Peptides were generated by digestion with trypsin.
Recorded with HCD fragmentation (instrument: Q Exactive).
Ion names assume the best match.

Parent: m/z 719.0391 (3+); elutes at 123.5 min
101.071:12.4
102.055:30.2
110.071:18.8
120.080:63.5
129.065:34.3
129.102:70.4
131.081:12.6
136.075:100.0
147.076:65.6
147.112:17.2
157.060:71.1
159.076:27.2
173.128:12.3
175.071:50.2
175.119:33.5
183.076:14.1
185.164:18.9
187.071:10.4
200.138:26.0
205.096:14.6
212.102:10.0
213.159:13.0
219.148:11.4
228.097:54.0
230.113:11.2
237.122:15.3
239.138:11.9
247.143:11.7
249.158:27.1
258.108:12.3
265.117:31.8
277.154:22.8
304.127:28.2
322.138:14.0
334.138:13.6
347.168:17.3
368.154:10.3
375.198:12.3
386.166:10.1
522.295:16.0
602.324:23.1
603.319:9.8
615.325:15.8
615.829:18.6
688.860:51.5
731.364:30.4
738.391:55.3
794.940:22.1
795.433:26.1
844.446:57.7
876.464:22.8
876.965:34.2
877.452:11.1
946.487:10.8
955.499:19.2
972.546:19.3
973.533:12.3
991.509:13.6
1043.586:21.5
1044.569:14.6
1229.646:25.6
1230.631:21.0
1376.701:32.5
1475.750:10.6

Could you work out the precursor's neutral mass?
(m/z − 1.00728) × 3 = 2154.095 Da.

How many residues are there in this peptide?
20 residues long.

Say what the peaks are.
136.075  immonium Y
120.080  immonium F
844.446  y7
738.391  y13 2+
228.097  b3-H2O
688.860  y12 2+
876.965  y15 2+ M+1
175.119  y1
1376.701  y12
265.117  internal TY
731.364  y6
102.055  immonium E
304.127  internal GTY-H2O
159.076  b2
249.158  internal YI-CO
200.138  internal AK
1229.646  y11
602.324  y5
876.464  y15 2+
277.154  internal YI
794.940  y14 2+
1043.586  y9
972.546  y8
955.499  y17 2+
185.164  internal IV-CO
615.829  y11 2+ M+1
522.295  y9 2+
615.325  y11 2+
237.122  internal TY-CO
205.096  internal FG
322.138  internal GTY
334.138  internal FGE
213.159  internal IV
131.081  a2
258.108  internal GEA
375.198  y3
247.143  internal VF
219.148  internal VF-CO
946.487  y17-H2O 2+
187.071  internal GE
386.166  b5-H2O

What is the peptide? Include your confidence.
SASGTYIVFGEAKLENLAER
Match confidence: near certain

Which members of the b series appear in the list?
b2.